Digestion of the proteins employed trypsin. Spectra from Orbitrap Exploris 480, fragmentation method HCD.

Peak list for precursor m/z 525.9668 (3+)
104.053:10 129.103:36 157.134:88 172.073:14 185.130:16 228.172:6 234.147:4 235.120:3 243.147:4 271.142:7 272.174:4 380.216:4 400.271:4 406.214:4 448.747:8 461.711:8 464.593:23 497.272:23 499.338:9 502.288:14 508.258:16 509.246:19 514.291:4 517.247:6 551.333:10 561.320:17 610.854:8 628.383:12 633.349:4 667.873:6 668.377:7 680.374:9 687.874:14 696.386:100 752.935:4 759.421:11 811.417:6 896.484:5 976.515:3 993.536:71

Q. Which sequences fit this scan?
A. AIGNVKPHMEVKPR
Posterior probability: 99%

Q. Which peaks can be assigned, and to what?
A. y12++ 696.386 | a2 157.134 | y8 993.536 | y8++ 497.272 | y12+++ 464.593 | y9++ 561.320 | b2 185.130 | int. GN 172.073 | y13+++ 502.288 | y12-NH3++ 687.874 | y5 628.383 | y6 759.421 | M immonium 104.053 | y4 499.338 | y10++ 610.854 | y7++ 448.747 | y11++ iso1 668.377 | int. GNV 271.142 | int. VK 228.172 | y11++ 667.873 | y7 896.484 | y2 272.174 | y3 400.271 | y6++ 380.216 | y13++ 752.935 | int. PH 235.120 | y8-NH3 976.515